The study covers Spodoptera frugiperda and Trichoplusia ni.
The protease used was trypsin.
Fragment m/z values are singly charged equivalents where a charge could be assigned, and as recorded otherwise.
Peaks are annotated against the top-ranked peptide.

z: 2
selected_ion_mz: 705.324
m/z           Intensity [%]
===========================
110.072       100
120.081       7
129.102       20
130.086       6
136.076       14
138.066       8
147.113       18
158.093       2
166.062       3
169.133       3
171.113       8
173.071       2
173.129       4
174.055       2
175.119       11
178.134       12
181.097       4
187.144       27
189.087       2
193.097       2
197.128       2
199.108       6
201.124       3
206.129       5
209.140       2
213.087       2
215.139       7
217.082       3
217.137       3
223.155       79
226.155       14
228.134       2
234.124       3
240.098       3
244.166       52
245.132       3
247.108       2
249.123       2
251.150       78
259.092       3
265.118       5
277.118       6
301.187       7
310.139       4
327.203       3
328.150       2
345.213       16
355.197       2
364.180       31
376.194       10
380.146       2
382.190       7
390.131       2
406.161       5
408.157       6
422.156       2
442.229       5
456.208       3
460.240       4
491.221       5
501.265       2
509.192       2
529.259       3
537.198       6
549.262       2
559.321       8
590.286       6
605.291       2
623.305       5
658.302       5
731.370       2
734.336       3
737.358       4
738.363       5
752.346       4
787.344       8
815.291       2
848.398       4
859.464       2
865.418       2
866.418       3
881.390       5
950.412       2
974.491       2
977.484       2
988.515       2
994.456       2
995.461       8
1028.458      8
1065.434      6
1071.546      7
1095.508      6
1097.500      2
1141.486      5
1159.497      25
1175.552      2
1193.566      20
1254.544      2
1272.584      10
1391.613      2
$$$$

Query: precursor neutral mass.
Subtract 1.00728 from the m/z and multiply the result by 2: 1408.633 Da.

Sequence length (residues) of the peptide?
11 amino acid residues.

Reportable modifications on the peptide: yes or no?
No modification to report.

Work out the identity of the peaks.
147.113 y1 +K, 244.166 y2 +P, 345.213 y3 +T, 460.240 y4 +D, 623.305 y5 +Y, 752.346 y6 +E, 881.390 y7 +E, 1028.458 y8 +F, 1159.497 y9 +M, 1272.584 y10 +L, 251.150 b2 +HL, 382.190 b3 +M, 529.259 b4 +F, 658.302 b5 +E, 787.344 b6 +E, 950.412 b7 +Y, 1065.434 b8 +D, 129.102 y1-H2O, 130.086 y1-NH3, 226.155 y2-H2O, 327.203 y3-H2O, 442.229 y4-H2O, 605.291 y5-H2O, 734.336 y6-H2O, 1141.486 y9-H2O, 364.180 b3-H2O, 223.155 a2, 501.265 a4, 171.113 int TP-CO, 181.097 int TP-H2O, 189.087 int DT-CO, 199.108 int TP, 217.082 int DT, 217.137 int LM-CO, 245.132 int LM, 249.123 int FE-CO, 259.092 int EE, 277.118 int FE, 380.146 int YDT, 406.161 int FEE, 408.157 int MFE, 422.156 int EEY, 537.198 int MFEE, 110.072 immonium H, 120.081 immonium F, 136.076 immonium Y

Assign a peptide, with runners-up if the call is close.
1) HLMFEEYDTPK (confidence 99%)